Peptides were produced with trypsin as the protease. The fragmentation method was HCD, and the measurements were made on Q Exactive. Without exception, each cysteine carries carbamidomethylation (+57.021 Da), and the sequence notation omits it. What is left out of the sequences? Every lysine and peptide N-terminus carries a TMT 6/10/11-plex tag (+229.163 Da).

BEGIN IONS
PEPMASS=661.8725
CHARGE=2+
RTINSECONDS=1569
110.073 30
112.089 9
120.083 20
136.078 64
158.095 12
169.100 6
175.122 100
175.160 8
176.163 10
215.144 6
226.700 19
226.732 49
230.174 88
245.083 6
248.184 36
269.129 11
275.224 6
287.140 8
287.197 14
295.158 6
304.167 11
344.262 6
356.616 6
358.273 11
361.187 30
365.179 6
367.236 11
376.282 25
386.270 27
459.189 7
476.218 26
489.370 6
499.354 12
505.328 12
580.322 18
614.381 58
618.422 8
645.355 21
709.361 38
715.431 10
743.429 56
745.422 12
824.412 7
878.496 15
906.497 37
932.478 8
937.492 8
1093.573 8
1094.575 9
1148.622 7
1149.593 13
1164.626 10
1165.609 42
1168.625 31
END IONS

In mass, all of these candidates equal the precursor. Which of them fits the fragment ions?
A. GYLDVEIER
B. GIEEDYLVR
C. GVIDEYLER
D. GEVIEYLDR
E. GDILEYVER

C: GVIDEYLER. How many b and y ions does each candidate match? 6 for A, 3 for B, 12 for C, 3 for D and 4 for E.

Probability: 99%
Explained peaks: y1 (175.122); y2 (304.167); y4 (580.322); y5 (709.361); y6 (824.412); y7 (937.492); b1 (287.197); b2 (386.270); b3 (499.354); b4 (614.381); b5 (743.429); b6 (906.497); b8 (1148.622); y1-NH3 (158.095); y2-NH3 (287.140); a2 (358.273); a5 (715.431); a6 (878.496); internal DE (245.083); imm(R-NH3) (112.089); imm(Y) (136.078); cleaved tag (230.174)